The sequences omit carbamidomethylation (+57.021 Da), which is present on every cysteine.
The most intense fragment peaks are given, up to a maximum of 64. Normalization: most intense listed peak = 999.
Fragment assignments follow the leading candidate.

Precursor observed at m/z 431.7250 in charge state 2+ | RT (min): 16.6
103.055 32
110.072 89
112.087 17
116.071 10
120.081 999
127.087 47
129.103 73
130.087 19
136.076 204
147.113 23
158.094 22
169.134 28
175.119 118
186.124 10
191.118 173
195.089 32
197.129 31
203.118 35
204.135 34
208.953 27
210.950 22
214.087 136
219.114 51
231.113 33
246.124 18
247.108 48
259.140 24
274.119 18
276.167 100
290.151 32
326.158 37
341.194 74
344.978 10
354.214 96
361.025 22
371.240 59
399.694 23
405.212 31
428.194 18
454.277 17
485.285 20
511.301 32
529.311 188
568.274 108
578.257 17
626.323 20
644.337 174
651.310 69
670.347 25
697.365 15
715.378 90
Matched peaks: {"175.119": "y1", "371.240": "y3", "529.311": "y5", "644.337": "y6", "715.378": "y7", "219.114": "b2", "158.094": "y1-NH3", "354.214": "y3-NH3", "454.277": "y4-H2O", "511.301": "y5-H2O", "626.323": "y6-H2O", "697.365": "y7-H2O", "191.118": "a2", "169.134": "internal-PV-CO", "197.129": "internal-PV", "112.087": "R-NH3 immonium", "120.081": "F immonium"}
Sequence: FADGTPVR
Est. probability: 0.99
Also possible: n/a
Molecular formula: C38H59N11O12 | Theoretical neutral mass: 861.4345 Da | Precursor error: +1.1 ppm | Matched intensity: 58% | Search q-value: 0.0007 | Neutral mass: 861.435 Da

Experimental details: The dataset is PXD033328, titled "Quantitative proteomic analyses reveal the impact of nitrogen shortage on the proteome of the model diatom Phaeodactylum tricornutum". The sample comes from Phaeodactylum tricornutum. The study provides a reference proteome of the model diatom Phaeodactylum tricornutum under nitrogen shortage. Cells were grown for 7 days in triplicate flasks in nitrogen-rich (10N10P) or nitrate-free (00N10P) artificial seawater medium, and proteomes were compared by label-free quantitative proteomics. The sample: strain: Pt1 CCMP2561; material: cells; time: 7 days. Enzymatic digestion was performed using trypsin. The instrument was Q Exactive HF, and the fragmentation method was HCD.